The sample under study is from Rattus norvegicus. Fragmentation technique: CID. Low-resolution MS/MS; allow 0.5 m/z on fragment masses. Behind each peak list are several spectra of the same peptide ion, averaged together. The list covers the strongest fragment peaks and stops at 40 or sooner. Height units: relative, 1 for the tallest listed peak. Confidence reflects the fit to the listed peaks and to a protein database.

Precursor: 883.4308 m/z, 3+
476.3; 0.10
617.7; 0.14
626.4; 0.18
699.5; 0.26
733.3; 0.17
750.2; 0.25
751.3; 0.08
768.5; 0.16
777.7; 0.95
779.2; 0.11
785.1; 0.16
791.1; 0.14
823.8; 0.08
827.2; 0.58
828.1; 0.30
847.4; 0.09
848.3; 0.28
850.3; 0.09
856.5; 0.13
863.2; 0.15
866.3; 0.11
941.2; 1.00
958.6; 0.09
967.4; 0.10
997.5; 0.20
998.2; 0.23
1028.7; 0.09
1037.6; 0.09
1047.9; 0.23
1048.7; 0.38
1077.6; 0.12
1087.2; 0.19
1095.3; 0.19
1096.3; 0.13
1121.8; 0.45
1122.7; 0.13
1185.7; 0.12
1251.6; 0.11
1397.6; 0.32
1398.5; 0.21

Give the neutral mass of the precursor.
The expression (m/z − 1.00728) × 3 evaluates to 2647.271 Da.

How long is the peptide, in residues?
It contains 22 residues.

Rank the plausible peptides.
DYQFTILDVRPAFDSFSAVWDR (very strong, 99%)

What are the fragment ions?
476.3 y3
626.4 b10^2
699.5 y12^2
733.3 y6
768.5 b6 or y13-18^2
777.7 y13^2
827.2 y14^2
941.2 y16^2
958.6 b16^2
967.4 y8
997.5 y17^2
1037.6 b18^2
1047.9 y18^2
1087.2 b19^2
1095.3 b9
1096.3 b9+i
1121.8 y19^2
1185.7 y20^2
1251.6 b10
1397.6 y12
1398.5 y12+i

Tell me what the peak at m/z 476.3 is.
The signal at m/z 476.3 corresponds to y3, namely the last 3 residues (WDR), charge 1+.

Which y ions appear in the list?
y3, y6, y8, y12, y13, y14, y16, y17, y18, y19 and y20.

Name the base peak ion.
mz=941.2; ion=y16^2; description=the last 16 residues (LDVRPAFDSFSAVWDR), charge 2+